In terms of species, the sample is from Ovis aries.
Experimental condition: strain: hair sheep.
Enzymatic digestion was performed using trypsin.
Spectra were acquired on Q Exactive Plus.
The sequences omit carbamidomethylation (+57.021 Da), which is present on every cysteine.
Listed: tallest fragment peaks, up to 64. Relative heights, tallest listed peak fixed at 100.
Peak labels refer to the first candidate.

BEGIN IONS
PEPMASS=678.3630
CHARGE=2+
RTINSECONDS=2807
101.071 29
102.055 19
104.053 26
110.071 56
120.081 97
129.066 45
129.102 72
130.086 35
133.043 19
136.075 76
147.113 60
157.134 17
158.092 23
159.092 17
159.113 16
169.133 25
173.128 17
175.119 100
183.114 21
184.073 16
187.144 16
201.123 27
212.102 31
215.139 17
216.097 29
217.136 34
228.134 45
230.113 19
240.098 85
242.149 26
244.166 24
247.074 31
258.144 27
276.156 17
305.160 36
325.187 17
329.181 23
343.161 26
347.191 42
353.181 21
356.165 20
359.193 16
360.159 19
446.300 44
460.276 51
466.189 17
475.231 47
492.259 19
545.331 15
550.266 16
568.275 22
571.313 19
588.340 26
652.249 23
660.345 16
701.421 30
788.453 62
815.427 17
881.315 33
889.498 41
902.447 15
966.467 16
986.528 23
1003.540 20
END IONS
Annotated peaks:
y1	147.11
y2	276.16
y3	347.19
y4	460.28
y5	588.34
y6	701.42
y7	788.45
y8	889.50
y9	1003.54
b2	240.10
b3	353.18
b5	568.28
y1-H2O	129.10
y1-NH3	130.09
y2-H2O	258.14
y3-H2O	329.18
y5-NH3	571.31
y9-NH3	986.53
b5-H2O	550.27
a2	212.10
a3	325.19
immonium Q	101.07
immonium E	102.06
Candidate: (pyro)-QQLNTSLQLAEK
Estimated confidence: 0.99
PTMs: cyclisation to pyroglutamate on the N-terminus | Molecular formula: C58H98N16O21 | Intensity explained: 39% | Bond coverage: 10 of 11 | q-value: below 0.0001 | Stretches of unproven order: Q1-Q2